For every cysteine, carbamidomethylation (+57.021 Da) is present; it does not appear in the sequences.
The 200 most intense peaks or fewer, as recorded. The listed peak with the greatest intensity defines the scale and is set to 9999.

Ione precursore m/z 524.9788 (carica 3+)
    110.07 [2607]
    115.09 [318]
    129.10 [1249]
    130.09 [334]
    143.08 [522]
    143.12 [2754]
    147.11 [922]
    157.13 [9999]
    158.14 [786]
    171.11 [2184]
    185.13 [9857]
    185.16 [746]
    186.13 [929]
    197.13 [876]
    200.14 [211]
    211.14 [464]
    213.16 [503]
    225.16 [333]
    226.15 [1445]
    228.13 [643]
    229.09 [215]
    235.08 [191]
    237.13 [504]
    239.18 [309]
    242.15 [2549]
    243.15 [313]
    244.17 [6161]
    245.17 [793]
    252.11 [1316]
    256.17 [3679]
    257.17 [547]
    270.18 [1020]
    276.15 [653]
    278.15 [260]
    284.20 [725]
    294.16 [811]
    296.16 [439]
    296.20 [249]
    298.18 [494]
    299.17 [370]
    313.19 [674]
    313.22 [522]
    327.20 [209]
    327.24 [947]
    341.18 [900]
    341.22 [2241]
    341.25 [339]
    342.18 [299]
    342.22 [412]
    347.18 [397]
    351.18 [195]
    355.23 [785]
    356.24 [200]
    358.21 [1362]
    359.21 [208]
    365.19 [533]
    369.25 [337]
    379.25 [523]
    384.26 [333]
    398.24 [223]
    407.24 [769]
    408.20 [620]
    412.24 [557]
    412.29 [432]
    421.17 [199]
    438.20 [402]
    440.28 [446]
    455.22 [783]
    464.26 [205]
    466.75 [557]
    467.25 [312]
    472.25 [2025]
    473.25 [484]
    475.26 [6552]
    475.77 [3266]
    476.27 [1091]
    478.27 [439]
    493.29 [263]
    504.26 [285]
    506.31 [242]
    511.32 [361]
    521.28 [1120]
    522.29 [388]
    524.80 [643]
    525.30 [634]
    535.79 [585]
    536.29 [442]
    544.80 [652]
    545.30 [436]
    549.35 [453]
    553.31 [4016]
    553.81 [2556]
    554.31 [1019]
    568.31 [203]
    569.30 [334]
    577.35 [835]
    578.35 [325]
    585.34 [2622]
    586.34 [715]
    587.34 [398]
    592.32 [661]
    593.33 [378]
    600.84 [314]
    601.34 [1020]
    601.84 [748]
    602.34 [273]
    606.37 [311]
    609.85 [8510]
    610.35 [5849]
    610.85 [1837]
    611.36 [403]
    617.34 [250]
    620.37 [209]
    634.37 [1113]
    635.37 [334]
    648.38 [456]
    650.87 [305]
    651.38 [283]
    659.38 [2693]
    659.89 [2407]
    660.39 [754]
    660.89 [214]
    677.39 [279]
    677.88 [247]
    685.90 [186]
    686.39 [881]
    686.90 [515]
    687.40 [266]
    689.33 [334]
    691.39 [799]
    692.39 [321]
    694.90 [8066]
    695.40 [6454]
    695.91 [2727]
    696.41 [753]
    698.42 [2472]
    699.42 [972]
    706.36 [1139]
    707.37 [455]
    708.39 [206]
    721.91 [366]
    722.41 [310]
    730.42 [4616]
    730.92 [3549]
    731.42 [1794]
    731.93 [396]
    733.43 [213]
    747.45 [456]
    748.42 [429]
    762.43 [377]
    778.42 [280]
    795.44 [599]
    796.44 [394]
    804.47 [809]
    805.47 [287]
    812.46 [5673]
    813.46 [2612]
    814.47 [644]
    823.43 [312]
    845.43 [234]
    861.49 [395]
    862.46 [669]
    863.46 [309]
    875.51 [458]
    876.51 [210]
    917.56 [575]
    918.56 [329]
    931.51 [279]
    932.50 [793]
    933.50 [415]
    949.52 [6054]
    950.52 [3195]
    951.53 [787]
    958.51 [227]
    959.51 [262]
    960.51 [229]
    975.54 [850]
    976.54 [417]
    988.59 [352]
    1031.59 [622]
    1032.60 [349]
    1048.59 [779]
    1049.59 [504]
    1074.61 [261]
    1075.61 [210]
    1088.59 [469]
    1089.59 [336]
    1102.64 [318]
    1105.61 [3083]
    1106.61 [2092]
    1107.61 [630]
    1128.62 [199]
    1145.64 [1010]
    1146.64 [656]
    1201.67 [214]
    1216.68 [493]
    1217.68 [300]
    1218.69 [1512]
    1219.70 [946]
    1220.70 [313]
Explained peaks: immonium H = 110.07, int(AA-CO) = 115.09, y1-H2O = 129.10, y1-NH3 = 130.09, int(AA) = 143.08, int(AV-CO) = 143.12, y1 = 147.11, a2 = 157.13, a2 isotope = 158.14, int(AV) = 171.11, b2 = 185.13, int(VL-CO) = 185.16, b2 isotope = 186.13, int(NL-CO) = 200.14, int(VL) = 213.16, y2-H2O = 226.15, int(NL) = 228.13, int(NN) = 229.09, int(VH) = 237.13, int(AAV) = 242.15, int(AAV) isotope = 243.15, y2 = 244.17, y2 isotope = 245.17, int(HN) = 252.11, b3 = 256.17, b3 isotope = 257.17, int(VLG) = 270.18, int(AVL) = 284.20, int(GVH) = 294.16, a4 = 327.24, y3-NH3 = 341.18, int(NLL) = 341.22, int(LNN) = 342.18, int(NLL) isotope = 342.22, int(VHN) = 351.18, b4 = 355.23, b4 isotope = 356.24, y3 = 358.21, y3 isotope = 359.21, int(HNL) = 365.19, int(VLGV) = 369.25, int(LGVH) = 407.24, int(GVHN) = 408.20, y4-NH3 = 455.22, int(VHNL) = 464.26, y8-NH3++ = 466.75, y8-NH3++ isotope = 467.25, y4 = 472.25, y4 isotope = 473.25, y8++ = 475.26, y8++ isotope = 475.77, y8++ 2nd isotope = 476.27, y10-NH3++ = 544.80, y10-NH3++ isotope = 545.30, y10++ = 553.31, y10++ isotope = 553.81, y10++ 2nd isotope = 554.31, y5-NH3 = 568.31, y5 = 585.34, y5 isotope = 586.34, y5 2nd isotope = 587.34, y11-NH3++ = 601.34, y11-NH3++ isotope = 601.84, y11-NH3++ 2nd isotope = 602.34, y11++ = 609.85, y11++ isotope = 610.35, y11++ 2nd isotope = 610.85, y11++ 3rd isotope = 611.36, y12-NH3++ = 650.87, y12-NH3++ isotope = 651.38, y12++ = 659.38, y12++ isotope = 659.89, y12++ 2nd isotope = 660.39, y12++ 3rd isotope = 660.89, y13-NH3++ = 686.39, y13-NH3++ isotope = 686.90, y13-NH3++ 2nd isotope = 687.40, y13++ = 694.90, y13++ isotope = 695.40, y13++ 2nd isotope = 695.91, y13++ 3rd isotope = 696.41, y6 = 698.42, y6 isotope = 699.42, y14-NH3++ = 721.91, y14-NH3++ isotope = 722.41, y14++ = 730.42, y14++ isotope = 730.92, y14++ 2nd isotope = 731.42, y14++ 3rd isotope = 731.93, y7-NH3 = 795.44, y7-NH3 isotope = 796.44, y7 = 812.46, y7 isotope = 813.46, y7 2nd isotope = 814.47, b9 = 875.51, b9 isotope = 876.51, y8-NH3 = 932.50, y8-NH3 isotope = 933.50, y8 = 949.52, y8 isotope = 950.52, y8 2nd isotope = 951.53, b10 = 988.59, y9 = 1048.59, y9 isotope = 1049.59, y10-NH3 = 1088.59, y10-NH3 isotope = 1089.59, y10 = 1105.61, y10 isotope = 1106.61, y10 2nd isotope = 1107.61, y11-NH3 = 1201.67, y11 = 1218.69, y11 isotope = 1219.70, y11 2nd isotope = 1220.70
Likeliest peptide: LAAVLGVHNLLNNPK 99%
Monoisotopic mass: 1571.9148 Da
Mass error: -0.1 ppm
Intensity explained: 83%
Bond coverage: 14 of 14
Protein match: Tropomodulin-2 (TMOD2, Q9NZR1)
Position in protein: 134-148
Measured neutral mass: 1571.915 Da
Residues whose order the peaks leave open: none

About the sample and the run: The sample was sourced from Homo sapiens. Ions fragmented via HCD.